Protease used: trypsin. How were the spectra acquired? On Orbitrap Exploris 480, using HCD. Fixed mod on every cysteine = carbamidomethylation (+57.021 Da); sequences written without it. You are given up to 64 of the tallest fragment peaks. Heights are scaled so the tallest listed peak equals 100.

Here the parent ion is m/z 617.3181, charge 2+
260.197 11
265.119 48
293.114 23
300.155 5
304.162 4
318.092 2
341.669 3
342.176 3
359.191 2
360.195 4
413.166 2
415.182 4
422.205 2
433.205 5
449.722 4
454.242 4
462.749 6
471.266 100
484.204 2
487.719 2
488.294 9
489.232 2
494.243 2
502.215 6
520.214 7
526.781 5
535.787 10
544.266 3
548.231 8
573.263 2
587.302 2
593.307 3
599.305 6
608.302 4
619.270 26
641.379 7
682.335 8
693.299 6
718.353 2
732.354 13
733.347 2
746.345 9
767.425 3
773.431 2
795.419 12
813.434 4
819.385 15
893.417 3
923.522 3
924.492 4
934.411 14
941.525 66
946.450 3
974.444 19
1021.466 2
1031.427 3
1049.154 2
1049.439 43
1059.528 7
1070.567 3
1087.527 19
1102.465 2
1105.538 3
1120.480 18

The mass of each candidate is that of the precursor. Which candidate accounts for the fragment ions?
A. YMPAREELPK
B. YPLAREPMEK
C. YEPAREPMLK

C
The b and y ion matches total 4 for A, 4 for B and 14 for C.

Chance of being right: 99%
Ion assignments: 260.197 y_2, 265.119 a_2, 293.114 b_2, 300.155 b_5-H2O²⁺, 422.205 b_7²⁺, 454.242 internal EPAR, 462.749 y_8-NH3²⁺, 471.266 y_8²⁺, 487.719 b_8²⁺, 488.294 y_4, 526.781 y_9-H2O²⁺, 535.787 y_9²⁺, 544.266 b_9²⁺, 682.335 internal PAREPM, 718.353 a_6, 746.345 b_6, 773.431 y_6, 923.522 y_8-H2O, 924.492 y_8-NH3, 941.525 y_8, 946.450 a_8, 974.444 b_8, 1059.528 a_9, 1070.567 y_9, 1087.527 b_9
Probably mixed in: LADDSLADEER/2 at m/z 617.28, with 304.162 y_2, 415.182 b_4, 433.205 y_3, 502.215 b_5, 548.231 y_4, 619.270 y_5, 732.354 y_6, 819.385 y_7, 934.411 y_8, 1049.439 y_9, 1120.480 y_10